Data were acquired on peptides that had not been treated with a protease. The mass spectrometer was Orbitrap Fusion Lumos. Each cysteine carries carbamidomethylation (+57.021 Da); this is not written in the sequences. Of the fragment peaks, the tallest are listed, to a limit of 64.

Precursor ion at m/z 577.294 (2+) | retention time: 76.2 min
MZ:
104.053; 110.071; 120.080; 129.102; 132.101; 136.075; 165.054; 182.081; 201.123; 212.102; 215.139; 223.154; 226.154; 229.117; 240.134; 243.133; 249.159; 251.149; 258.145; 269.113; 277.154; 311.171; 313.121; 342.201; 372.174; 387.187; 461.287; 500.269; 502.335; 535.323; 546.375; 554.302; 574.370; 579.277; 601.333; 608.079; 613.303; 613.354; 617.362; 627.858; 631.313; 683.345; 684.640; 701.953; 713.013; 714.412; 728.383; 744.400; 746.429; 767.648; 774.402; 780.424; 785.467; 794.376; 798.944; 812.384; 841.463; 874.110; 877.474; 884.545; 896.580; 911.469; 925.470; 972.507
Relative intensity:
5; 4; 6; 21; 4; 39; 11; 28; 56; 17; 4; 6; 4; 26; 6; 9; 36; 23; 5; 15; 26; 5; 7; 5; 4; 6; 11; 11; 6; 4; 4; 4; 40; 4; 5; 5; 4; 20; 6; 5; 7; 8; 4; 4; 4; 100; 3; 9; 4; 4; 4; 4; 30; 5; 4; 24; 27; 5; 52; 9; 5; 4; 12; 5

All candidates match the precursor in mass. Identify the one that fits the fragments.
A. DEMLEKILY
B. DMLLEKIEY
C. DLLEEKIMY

Candidate C. b and y ions matched to peaks: 2 for A, 2 for B and 11 for C.

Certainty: secure, 99%
Fragment annotation:
- 182.081: y1
- 313.121: y2
- 554.302: y4
- 683.345: y5
- 812.384: y6
- 925.470: y7
- 229.117: b2
- 342.201: b3
- 728.383: b6
- 841.463: b7
- 972.507: b8
- 794.376: y6-H2O
- 201.123: a2
- 372.174: internal LEE
- 387.187: internal EEK
- 500.269: internal LEEK
- 104.053: imm. M
- 136.075: imm. Y
Likely also present: YLYPDITRL (2+), giving y1 132.101, b2 277.154, y4 502.335, y5 617.362, y6 714.412, y7 877.474